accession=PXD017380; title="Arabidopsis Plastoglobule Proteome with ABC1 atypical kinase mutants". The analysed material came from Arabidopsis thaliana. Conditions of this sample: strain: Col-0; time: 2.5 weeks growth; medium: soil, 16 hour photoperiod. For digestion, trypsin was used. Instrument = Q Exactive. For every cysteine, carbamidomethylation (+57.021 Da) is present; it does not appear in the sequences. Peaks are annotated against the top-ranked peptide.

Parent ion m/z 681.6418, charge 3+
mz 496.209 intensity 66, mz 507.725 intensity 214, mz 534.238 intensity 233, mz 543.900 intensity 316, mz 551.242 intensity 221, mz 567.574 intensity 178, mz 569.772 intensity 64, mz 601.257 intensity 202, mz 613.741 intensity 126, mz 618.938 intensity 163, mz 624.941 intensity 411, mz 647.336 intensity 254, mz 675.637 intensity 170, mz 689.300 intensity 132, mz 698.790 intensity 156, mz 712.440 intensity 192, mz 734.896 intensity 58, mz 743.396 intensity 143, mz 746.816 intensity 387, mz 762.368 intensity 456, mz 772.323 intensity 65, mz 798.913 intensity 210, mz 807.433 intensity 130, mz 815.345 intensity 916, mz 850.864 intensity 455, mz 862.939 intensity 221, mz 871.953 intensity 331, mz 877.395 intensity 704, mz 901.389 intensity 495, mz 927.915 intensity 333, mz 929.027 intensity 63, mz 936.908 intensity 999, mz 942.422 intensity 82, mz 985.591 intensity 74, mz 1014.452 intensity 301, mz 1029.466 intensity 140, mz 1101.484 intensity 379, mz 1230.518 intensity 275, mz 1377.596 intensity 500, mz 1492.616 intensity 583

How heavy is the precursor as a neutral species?
2041.904 Da; that is (m/z − 1.00728) times 3.

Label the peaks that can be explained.
507.725 = y_8++; 551.242 = y_9++; 601.257 = y_15+++; 624.941 = y_16+++; 647.336 = y_5; 675.637 = precursor-H2O+++; 689.300 = y_11++; 698.790 = b_13++; 746.816 = y_12++; 762.368 = y_6; 815.345 = y_13++; 850.864 = y_14++; 877.395 = y_7; 901.389 = y_15++; 936.908 = y_16++; 942.422 = b_9; 1014.452 = y_8; 1029.466 = b_10; 1101.484 = y_9; 1230.518 = y_10; 1377.596 = y_11; 1492.616 = y_12

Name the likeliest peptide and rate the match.
GIATAHDFESHDDITEER (99%)